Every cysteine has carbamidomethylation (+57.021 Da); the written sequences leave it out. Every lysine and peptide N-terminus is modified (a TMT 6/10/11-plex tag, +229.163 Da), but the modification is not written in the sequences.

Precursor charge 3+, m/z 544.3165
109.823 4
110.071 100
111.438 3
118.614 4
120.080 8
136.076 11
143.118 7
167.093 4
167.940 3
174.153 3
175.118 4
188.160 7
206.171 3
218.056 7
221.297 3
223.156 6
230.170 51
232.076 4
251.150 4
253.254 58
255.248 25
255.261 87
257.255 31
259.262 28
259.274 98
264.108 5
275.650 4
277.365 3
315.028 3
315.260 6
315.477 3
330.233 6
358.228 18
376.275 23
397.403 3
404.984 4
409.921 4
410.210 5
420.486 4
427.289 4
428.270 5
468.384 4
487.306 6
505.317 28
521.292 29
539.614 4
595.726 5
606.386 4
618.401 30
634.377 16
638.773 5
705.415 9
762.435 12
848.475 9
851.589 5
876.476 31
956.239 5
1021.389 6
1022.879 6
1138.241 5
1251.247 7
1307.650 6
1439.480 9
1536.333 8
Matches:
1. QYLAGNHLEK 99%
Mods: only the fixed ones; Error: +2.0 ppm; Intensity explained: 41%; Precursor neutral mass: 1629.928 Da
Peak identities:
m/z 376.275: y1
m/z 505.317: y2
m/z 618.401: y3
m/z 358.228: b1
m/z 521.292: b2
m/z 634.377: b3
m/z 705.415: b4
m/z 762.435: b5
m/z 876.476: b6
m/z 487.306: y2-H2O
m/z 330.233: a1
m/z 606.386: a3
m/z 110.071: imm H
m/z 136.076: imm Y
m/z 230.170: tag ion

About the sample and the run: The sample was taken from Mytilus galloprovincialis. Sample details: run type: fraction series; material: hemocytes; tmt mix: 5 control and 5 Vibrio splendidus infected pools; fraction: high pH fraction 5. Protease: trypsin. MS/MS acquired on LTQ Orbitrap Elite.